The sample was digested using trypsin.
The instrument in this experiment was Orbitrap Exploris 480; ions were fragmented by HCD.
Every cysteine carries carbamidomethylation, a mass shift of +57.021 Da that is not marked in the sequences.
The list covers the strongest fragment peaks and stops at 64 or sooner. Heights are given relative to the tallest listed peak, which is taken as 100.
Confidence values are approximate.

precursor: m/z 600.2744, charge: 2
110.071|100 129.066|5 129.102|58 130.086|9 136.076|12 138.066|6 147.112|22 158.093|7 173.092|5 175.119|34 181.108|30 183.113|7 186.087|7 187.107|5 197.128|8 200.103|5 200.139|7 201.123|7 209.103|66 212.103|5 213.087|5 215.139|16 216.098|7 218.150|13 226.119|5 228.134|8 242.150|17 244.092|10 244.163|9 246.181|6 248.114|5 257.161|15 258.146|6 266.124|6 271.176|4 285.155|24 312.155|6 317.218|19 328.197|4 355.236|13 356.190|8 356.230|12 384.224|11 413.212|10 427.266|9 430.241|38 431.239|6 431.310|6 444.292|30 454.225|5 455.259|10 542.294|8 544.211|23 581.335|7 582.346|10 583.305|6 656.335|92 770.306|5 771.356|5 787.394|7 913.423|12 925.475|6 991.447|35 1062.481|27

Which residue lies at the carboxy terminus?
Arginine (R).

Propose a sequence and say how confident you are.
HAGYDPEPGTR (very strong, 99%)

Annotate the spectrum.
| m/z | ion |
|---|---|
| 110.07 | imm H |
| 656.34 | y6 |
| 209.10 | b2 |
| 430.24 | y4 |
| 991.45 | y9 |
| 175.12 | y1 |
| 181.11 | a2 |
| 1062.48 | y10 |
| 544.21 | b5 |
| 136.08 | imm Y |
| 413.21 | y4-NH3 |
| 158.09 | y1-NH3 |
| 266.12 | b3 |
| 771.36 | y7 |
| 248.11 | b3-H2O |
| 770.31 | b7 |
| 129.07 | internal-AG |
| 213.09 | internal-DP |